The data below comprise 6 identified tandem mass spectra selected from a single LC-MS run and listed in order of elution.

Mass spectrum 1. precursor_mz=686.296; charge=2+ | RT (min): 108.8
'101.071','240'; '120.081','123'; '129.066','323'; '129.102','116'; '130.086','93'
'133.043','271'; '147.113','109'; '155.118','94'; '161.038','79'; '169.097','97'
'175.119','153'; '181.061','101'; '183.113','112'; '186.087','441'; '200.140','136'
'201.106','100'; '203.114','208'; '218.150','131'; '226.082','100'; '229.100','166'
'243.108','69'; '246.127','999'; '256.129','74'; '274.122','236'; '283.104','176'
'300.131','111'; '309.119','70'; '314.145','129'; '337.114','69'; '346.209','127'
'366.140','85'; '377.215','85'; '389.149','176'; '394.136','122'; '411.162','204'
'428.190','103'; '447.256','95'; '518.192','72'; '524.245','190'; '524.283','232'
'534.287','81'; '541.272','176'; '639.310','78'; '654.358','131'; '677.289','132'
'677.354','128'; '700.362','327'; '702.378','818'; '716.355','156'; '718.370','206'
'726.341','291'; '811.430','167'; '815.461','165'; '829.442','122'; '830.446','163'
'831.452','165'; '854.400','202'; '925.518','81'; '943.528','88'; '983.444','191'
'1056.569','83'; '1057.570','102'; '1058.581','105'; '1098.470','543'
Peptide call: C(cam)LDEQSDFTTR, probability 99%
Monoisotopic mass: 1370.5772 Da; Explained intensity: 36%; Measured neutral mass: 1370.577 Da; Order taken from the database: C1-L2
Fragment ions: 175.119 y1; 377.215 y3; 524.283 y4; 639.310 y5; 726.341 y6; 854.400 y7; 983.444 y8; 1098.470 y9; 274.122 b2; 389.149 b3; 518.192 b4; 133.043 a1; 246.127 a2; 677.289 prec-H2O^2; 101.071 immonium Q; 120.081 immonium F

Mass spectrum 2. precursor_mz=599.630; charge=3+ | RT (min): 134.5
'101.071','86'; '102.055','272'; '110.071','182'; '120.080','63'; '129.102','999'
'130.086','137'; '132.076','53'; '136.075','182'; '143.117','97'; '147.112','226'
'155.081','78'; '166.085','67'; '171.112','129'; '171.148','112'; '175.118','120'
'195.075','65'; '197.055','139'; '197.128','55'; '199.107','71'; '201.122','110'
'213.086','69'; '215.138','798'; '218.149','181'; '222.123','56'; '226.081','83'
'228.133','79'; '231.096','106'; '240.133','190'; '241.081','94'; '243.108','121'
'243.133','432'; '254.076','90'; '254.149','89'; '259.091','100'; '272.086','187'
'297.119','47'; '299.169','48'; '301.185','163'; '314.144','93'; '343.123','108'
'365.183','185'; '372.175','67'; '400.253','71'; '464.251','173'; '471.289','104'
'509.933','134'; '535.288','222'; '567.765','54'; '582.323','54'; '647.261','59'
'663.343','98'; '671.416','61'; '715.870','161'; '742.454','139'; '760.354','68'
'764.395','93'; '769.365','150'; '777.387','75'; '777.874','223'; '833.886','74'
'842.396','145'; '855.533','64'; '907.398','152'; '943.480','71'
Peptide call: LEEEKYDINQAVM(ox)AK, probability 99%
Monoisotopic mass: 1795.8662 Da; Explained intensity: 69%; Organism: Brugia malayi; Measured neutral mass: 1795.868 Da; Order taken from the database: E4-D7
Fragment ions: 147.112 y1; 218.149 y2; 365.183 y3; 464.251 y4; 535.288 y5; 663.343 y6; 777.387 y7; 777.874 y13^2; 842.396 y14^2; 243.133 b2; 372.175 b3; 907.398 b7; 567.765 b9^2; 129.102 y1-H2O; 130.086 y1-NH3; 201.122 y2-NH3; 301.185 y3-CH4SO; 400.253 y4-CH4SO; 471.289 y5-CH4SO; 769.365 y13-NH3^2; 833.886 y14-NH3^2; 215.138 a2; 143.117 internal-AV-CO; 171.112 internal-AV; 228.133 internal-IN; 231.096 internal-EE-CO; 241.081 internal-EE-H2O; 243.108 internal-NQ; 259.091 internal-EE; 299.169 internal-QAV; 314.144 internal-NQA; 101.071 immonium Q; 102.055 immonium E; 136.075 immonium Y

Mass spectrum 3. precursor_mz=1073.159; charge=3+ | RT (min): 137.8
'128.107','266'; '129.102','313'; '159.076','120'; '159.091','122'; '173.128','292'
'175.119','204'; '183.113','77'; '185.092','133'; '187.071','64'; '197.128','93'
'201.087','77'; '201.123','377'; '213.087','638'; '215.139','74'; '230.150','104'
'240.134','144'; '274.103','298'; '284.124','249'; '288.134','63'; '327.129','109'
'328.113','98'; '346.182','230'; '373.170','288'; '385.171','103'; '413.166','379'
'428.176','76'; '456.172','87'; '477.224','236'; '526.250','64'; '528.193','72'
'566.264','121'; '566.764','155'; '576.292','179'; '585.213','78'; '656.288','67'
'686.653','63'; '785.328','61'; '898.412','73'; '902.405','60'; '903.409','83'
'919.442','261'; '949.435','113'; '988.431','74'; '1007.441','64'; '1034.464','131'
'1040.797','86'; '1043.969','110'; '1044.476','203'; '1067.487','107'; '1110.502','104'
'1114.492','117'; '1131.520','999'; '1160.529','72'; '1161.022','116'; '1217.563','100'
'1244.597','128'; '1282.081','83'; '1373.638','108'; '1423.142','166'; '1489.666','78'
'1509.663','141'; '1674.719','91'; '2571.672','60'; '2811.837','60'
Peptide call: VTGDPDAEITWTKEGEDELPDNTQVMGNR, probability 98%
Monoisotopic mass: 3216.4517 Da; Explained intensity: 80%; Measured neutral mass: 3216.455 Da; Order taken from the database: V1-T2, G3-D4, P5-A7, T10-K13, G15-D17, N22-Q24, G27-N28
Fragment ions: 175.119 y1; 346.182 y3; 477.224 y4; 576.292 y5; 919.442 y8; 1034.464 y9; 1131.520 y10; 566.264 y10^2; 1244.597 y11; 1373.638 y12; 1674.719 y15; 902.405 y16^2; 1160.529 y20^2; 1423.142 y25^2; 201.123 b2; 373.170 b4; 656.288 b7; 785.328 b8; 898.412 b9; 1043.969 b19^2; 1114.492 y10-NH3; 183.113 b2-H2O; 240.134 b3-H2O; 173.128 a2; 230.150 a3; 1067.487 prec-NH3^3; 159.076 internal-TG; 185.092 internal-DP-CO; 187.071 internal-DA; 197.128 internal-IT-H2O; 201.087 internal-AE; 213.087 internal-DP; 215.139 internal-IT; 274.103 internal-TGD; 284.124 internal-PDA; 288.134 internal-TW; 327.129 internal-PDN; 328.113 internal-DPD; 413.166 internal-PDAE; 428.176 internal-PDNT; 526.250 internal-PDAEI; 159.091 immonium W; 566.764 y10^2 isotope; 1044.476 b19^2 isotope; 1161.022 y20^2 isotope

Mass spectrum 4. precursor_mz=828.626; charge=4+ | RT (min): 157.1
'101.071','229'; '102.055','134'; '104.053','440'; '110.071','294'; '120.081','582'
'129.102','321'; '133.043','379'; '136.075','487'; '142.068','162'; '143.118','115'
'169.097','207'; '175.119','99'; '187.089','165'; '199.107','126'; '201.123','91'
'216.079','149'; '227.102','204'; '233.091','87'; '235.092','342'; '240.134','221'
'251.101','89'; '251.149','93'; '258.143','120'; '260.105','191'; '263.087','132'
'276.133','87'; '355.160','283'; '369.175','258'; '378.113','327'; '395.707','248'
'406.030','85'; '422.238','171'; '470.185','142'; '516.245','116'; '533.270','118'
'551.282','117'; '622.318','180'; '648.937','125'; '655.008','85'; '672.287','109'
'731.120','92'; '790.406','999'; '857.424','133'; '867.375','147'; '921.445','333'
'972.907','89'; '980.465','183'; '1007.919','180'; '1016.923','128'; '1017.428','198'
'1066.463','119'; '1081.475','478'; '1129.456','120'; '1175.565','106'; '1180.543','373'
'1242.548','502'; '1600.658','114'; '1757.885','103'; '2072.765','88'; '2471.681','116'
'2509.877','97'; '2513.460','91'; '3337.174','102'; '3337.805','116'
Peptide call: MMDIDSEHLGIPEQDYSAVVC(cam)MPAAEFQK, probability 90%
Monoisotopic mass: 3310.4655 Da; Explained intensity: 79%; Measured neutral mass: 3310.475 Da; Order taken from the database: I4-G10, P12-A18, P23-A24, F27-K29
Fragment ions: 422.238 y3; 551.282 y4; 622.318 y5; 790.406 y7; 395.707 y7^2; 921.445 y8; 1081.475 y9; 1180.543 y10; 263.087 b2; 378.113 b3; 1129.456 b10; 1242.548 b11; 1016.923 b18^2; 1066.463 b19^2; 129.102 y1-H2O; 258.143 y2-NH3; 533.270 y4-H2O; 972.907 b17-NH3^2; 1007.919 b18-H2O^2; 235.092 a2; 169.097 internal-PA; 199.107 internal-PE-CO; 227.102 internal-PE; 233.091 internal-YS-H2O; 240.134 internal-PAA; 251.101 internal-YS; 251.149 internal-HL; 260.105 internal-VC(cam); 276.133 internal-FQ; 355.160 internal-PEQ; 369.175 internal-PAAE; 470.185 internal-PEQD; 516.245 internal-PAAEF; 101.071 immonium Q; 102.055 immonium E; 104.053 immonium M; 110.071 immonium H; 120.081 immonium F; 133.043 immonium C(cam); 136.075 immonium Y; 1017.428 b18^2 isotope

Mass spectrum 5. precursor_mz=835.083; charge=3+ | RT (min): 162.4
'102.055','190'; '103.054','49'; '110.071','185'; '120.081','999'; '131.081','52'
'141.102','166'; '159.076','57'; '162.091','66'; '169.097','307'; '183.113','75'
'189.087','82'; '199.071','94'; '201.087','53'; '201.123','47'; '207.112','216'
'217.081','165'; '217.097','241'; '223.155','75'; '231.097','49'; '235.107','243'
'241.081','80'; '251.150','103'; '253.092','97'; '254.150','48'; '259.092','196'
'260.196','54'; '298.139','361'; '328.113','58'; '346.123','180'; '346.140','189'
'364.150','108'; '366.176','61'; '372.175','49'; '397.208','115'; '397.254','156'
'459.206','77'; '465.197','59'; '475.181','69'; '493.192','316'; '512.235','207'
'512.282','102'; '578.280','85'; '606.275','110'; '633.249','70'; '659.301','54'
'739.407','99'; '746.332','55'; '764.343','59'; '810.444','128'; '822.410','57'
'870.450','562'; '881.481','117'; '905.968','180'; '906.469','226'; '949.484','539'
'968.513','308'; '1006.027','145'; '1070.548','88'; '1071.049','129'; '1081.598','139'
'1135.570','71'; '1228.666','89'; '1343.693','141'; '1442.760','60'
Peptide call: FSEEISAPAEVDFLSAANIDHLK, probability 99%
Monoisotopic mass: 2502.2278 Da; Explained intensity: 96%; Organism: Brugia malayi; Measured neutral mass: 2502.227 Da; Order taken from the database: F1-S2, P8-E10, N18-I19, L22-K23
Fragment ions: 260.196 y2; 397.254 y3; 512.282 y4; 739.407 y6; 810.444 y7; 881.481 y8; 968.513 y9; 1081.598 y10; 1228.666 y11; 1343.693 y12; 1442.760 y13; 870.450 y16^2; 905.968 y17^2; 949.484 y18^2; 1006.027 y19^2; 1070.548 y20^2; 235.107 b2; 364.150 b3; 493.192 b4; 606.275 b5; 764.343 b7; 217.097 b2-H2O; 346.140 b3-H2O; 475.181 b4-H2O; 746.332 b7-H2O; 207.112 a2; 465.197 a4; 578.280 a5; 131.081 internal-SA-CO; 141.102 internal-AP-CO; 159.076 internal-SA; 169.097 internal-AP; 183.113 internal-IS-H2O; 189.087 internal-SE-CO; 199.071 internal-SE-H2O; 201.087 internal-AE; 201.123 internal-IS; 217.081 internal-SE; 223.155 internal-HL-CO; 231.097 internal-EE-CO; 241.081 internal-EE-H2O; 251.150 internal-HL; 253.092 internal-DH; 259.092 internal-EE; 298.139 internal-PAE; 328.113 internal-SEE-H2O; 346.123 internal-SEE; 366.176 internal-IDH; 372.175 internal-EEI; 397.208 internal-PAEV; 459.206 internal-SEEI; 512.235 internal-PAEVD; 659.301 internal-PAEVDF; 102.055 immonium E; 110.071 immonium H; 120.081 immonium F; 906.469 y17^2 isotope; 1071.049 y20^2 isotope

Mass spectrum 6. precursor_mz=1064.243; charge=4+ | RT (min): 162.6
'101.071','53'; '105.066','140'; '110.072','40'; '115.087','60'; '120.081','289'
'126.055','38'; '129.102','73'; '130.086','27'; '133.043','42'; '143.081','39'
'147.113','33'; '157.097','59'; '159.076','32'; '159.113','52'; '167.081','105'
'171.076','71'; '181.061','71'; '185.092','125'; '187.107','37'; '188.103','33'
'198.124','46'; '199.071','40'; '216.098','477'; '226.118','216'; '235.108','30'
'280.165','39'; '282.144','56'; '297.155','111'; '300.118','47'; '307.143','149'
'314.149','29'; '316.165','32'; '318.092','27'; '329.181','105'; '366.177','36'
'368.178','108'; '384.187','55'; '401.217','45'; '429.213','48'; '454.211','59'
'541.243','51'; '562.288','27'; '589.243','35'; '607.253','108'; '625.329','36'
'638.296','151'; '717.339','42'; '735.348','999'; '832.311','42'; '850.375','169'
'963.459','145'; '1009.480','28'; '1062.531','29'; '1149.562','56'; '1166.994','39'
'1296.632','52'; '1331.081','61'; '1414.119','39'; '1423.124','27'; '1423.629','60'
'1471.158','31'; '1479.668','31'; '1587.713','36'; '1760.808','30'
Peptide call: SQLPQASMSDDITTGNKLENQGDDDPSIFSVLDPPSFC(cam)K, probability 90%
Monoisotopic mass: 4252.9416 Da; Explained intensity: 84%; Organism: Brugia malayi; Measured neutral mass: 4252.943 Da; Order taken from the database: S1-Q2, P4-A6, S7-D25, P26-S27
Fragment ions: 147.113 y1; 307.143 y2; 454.211 y3; 541.243 y4; 638.296 y5; 735.348 y6; 368.178 y6^2; 850.375 y7; 963.459 y8; 1062.531 y9; 1149.562 y10; 1296.632 y11; 216.098 b2; 329.181 b3; 625.329 b6; 1331.081 b25^2; 1423.124 b27^2; 1479.668 b28^2; 129.102 y1-H2O; 130.086 y1-NH3; 717.339 y6-H2O; 199.071 b2-NH3; 1414.119 b27-H2O^2; 1471.158 b28-NH3^2; 1587.713 b30-H2O^2; 188.103 a2; 157.097 internal-PS-CO; 159.076 internal-AS; 159.113 internal-SV-CO; 167.081 internal-PS-H2O; 185.092 internal-PS; 187.107 internal-SV; 198.124 internal-PQ-CO; 226.118 internal-PQ; 235.108 internal-FS; 282.144 internal-PPS; 297.155 internal-PQA; 300.118 internal-DPS; 318.092 internal-SDD; 384.187 internal-PQAS; 401.217 internal-TGNK; 429.213 internal-PPSF; 589.243 internal-PPSFC(cam); 101.071 immonium Q; 120.081 immonium F; 133.043 immonium C(cam); 1423.629 b27^2 isotope

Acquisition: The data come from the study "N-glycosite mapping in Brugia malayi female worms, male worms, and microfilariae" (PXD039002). Taxon: Brugia malayi. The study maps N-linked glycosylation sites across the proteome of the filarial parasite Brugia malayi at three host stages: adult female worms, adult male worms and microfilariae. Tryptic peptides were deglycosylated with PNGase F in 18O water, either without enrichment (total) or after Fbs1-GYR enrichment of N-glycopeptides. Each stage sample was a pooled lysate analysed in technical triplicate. Conditions of this sample: material: whole worms; time: adult male; treatment: PNGase F deglycosylation in 18O water; extract: total tryptic peptides (no enrichment). Enzyme: trypsin. Spectra were acquired on Q Exactive.